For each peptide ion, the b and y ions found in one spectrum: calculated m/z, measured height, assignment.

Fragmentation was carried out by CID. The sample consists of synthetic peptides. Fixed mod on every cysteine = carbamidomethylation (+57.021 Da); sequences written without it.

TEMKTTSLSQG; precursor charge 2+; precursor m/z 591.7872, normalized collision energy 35
204.098 12 y2
231.098 33 b2
291.130 37 y3
362.138 9 b3
390.184 1 b7++
404.214 12 y4
411.222 4 y8++
446.726 10 b8++
476.742 9 y9++
490.233 26 b4
491.246 36 y5
541.263 14 y10++
554.271 100 b10++
692.328 36 b6
693.341 21 y7
779.360 18 b7
821.436 19 y8
892.444 94 b8
952.477 49 y9
979.477 34 b9

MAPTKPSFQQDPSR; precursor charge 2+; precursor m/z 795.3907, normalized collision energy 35
359.204 28 y3
401.185 2 b4
474.231 1 y4
529.280 2 b5
595.302 7 y10++
602.289 1 y5
694.352 78 y12++
729.870 4 y13++
730.348 5 y6
877.416 2 y7
964.448 3 y8
1061.501 100 y9
1189.596 3 y10
1231.578 24 b11
1290.644 2 y11
1387.696 2 y12

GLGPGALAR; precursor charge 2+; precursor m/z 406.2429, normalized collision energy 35
171.113 10 b2
175.119 2 y1
228.134 6 b3
246.156 4 y2
292.679 40 y6++
321.190 100 y7++
359.240 9 y3
377.732 2 y8++
382.208 4 b5
430.277 3 y4
453.246 4 b6
487.299 5 y5
566.330 2 b7
584.352 12 y6
637.367 1 b8
641.373 36 y7

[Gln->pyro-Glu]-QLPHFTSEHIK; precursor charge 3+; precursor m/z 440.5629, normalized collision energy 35
130.602 2 y2++
147.113 3 y1
199.132 6 y3++
225.123 11 b2
260.197 8 y2
263.653 1 y4++
307.169 9 y5++
322.176 2 b3
354.179 16 b6++
357.693 10 y6++
397.256 15 y3
431.227 18 y7++
459.235 9 b4
499.756 44 y8++
526.298 15 y4
530.746 24 b9++
548.283 100 y9++
587.288 6 b10++
606.303 7 b5
613.330 32 y5
707.351 6 b6
714.378 7 y6
794.383 2 b7
861.446 13 y7
923.426 5 b8

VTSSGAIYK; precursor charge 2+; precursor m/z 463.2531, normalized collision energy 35
201.123 29 b2
310.176 3 y2
363.195 2 y7++
375.187 2 b4
413.719 4 y8++
423.260 2 y3
432.209 4 b5
551.319 8 y5
616.330 2 b7
638.351 8 y6
725.383 100 y7
779.393 2 b8
826.430 10 y8

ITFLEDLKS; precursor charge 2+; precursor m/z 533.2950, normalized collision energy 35
215.139 26 b2
234.145 76 y2
296.153 1 y5++
347.229 100 y3
362.207 8 b3
426.229 12 y7++
462.256 6 y4
475.292 13 b4
476.753 24 y8++
480.774 64 b8++
591.298 25 y5
604.334 17 b5
704.383 23 y6
719.361 12 b6
832.445 38 b7
851.451 76 y7
952.499 12 y8
960.540 22 b8

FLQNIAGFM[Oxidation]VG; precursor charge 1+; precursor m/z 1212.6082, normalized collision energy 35
469.212 1 y4
503.261 2 b4
526.233 1 y5
597.270 14 y6
616.345 4 b5
687.382 12 b6
744.404 11 b7
891.472 28 b8
952.456 21 y9
1038.508 36 b9
1137.576 100 b10

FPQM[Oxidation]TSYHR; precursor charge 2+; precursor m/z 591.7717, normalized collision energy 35
175.119 5 y1
245.128 4 b2
312.178 7 y2
373.187 5 b3
405.682 1 y6++
469.711 15 y7++
475.241 8 y3
504.716 3 b8++
518.237 100 y8++
520.222 7 b4
562.273 14 y4
621.270 3 b5
663.321 16 y5
708.302 1 b6
810.356 16 y6
938.415 22 y7
1008.424 12 b8
1035.468 1 y8

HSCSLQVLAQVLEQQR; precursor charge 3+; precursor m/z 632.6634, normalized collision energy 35
303.178 8 y2
386.719 3 y6++
406.690 8 b7++
431.236 14 y3
450.749 3 y7++
463.232 17 b8++
472.161 7 b4
486.267 3 y8++
498.750 26 b9++
560.279 39 y4
562.779 19 b10++
585.245 3 b5
592.343 1 y10++
612.314 100 b11++
656.373 6 y11++
668.856 46 b12++
673.363 35 y5
712.915 4 y12++
713.304 8 b6
733.377 28 b13++
772.431 9 y6
797.406 13 b14++
812.372 8 b7
861.436 30 b15++
879.962 1 y15++
900.490 10 y7
925.456 6 b8
971.527 5 y8
996.493 4 b9
1124.552 3 b10
1223.620 1 b11

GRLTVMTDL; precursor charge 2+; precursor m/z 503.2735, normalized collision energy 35
214.130 1 b2
214.634 1 b4++
247.129 22 y2
327.214 1 b3
329.689 3 b6++
348.177 24 y3
380.213 7 b7++
428.262 24 b4
437.726 100 b8++
474.763 84 y8++
479.217 27 y4
527.330 29 b5
578.285 3 y5
658.370 40 b6
679.333 2 y6
759.418 35 b7
792.417 2 y7
874.445 38 b8

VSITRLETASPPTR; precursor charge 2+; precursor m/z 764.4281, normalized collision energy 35
276.167 1 y2
365.198 1 y7++
373.219 4 y3
400.237 2 b7++
401.239 3 b4
450.761 1 b8++
470.272 68 y4
486.280 2 b9++
529.796 4 b10++
557.304 56 y5
564.312 11 y10++
578.322 1 b11++
614.836 6 y11++
626.848 7 b12++
628.341 22 y6
670.425 10 b6
671.378 17 y12++
677.372 4 b13++
714.894 6 y13++
729.389 100 y7
799.467 64 b7
858.432 43 y8
900.515 8 b8
971.516 90 y9
1058.584 97 b10
1127.617 1 y10
1155.637 3 b11
1228.664 1 y11
1252.690 1 b12
1353.737 17 b13